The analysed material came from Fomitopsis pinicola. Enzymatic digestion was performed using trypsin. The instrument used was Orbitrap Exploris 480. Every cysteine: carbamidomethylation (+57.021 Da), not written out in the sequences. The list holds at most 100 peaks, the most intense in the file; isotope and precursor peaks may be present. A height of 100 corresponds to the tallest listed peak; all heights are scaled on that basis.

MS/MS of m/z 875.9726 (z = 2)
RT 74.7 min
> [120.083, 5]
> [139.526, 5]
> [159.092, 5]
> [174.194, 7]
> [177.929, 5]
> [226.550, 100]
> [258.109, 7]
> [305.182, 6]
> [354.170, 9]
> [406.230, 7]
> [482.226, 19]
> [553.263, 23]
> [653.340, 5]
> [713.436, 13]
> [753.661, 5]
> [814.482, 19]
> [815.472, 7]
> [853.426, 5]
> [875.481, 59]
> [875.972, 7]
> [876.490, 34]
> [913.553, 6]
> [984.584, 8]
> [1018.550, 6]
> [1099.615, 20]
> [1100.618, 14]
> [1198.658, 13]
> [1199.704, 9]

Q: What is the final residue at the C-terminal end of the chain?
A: Arginine, written R.

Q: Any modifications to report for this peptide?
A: Yes, the peptide carries cyclisation to pyroglutamate on the N-terminus.

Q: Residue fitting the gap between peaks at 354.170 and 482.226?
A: The gap comes to 128.056. The residue that fits is glutamine (Q), residue mass 128.059.

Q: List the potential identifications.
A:
#1 [Gln->pyro-Glu]-QLEQAVDAVTPAEIKR [0.99]

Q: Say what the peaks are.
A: 258.11: internal EQ, 354.17: b3, 482.23: b4, 553.26: b5, 713.44: y6, 814.48: y7, 875.97: prec²⁺, 913.55: y8, 984.58: y9, 1099.62: y10, 1100.62: y10 isotope

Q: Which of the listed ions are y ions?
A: y6, y7, y8, y9 and y10.

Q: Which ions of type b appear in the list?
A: b3, b4 and b5.

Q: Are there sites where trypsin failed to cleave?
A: 1 altogether: after K15.

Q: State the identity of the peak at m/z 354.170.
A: The peak at m/z 354.170 belongs to b3, i.e. the first 3 residues (QLE), charge 1+.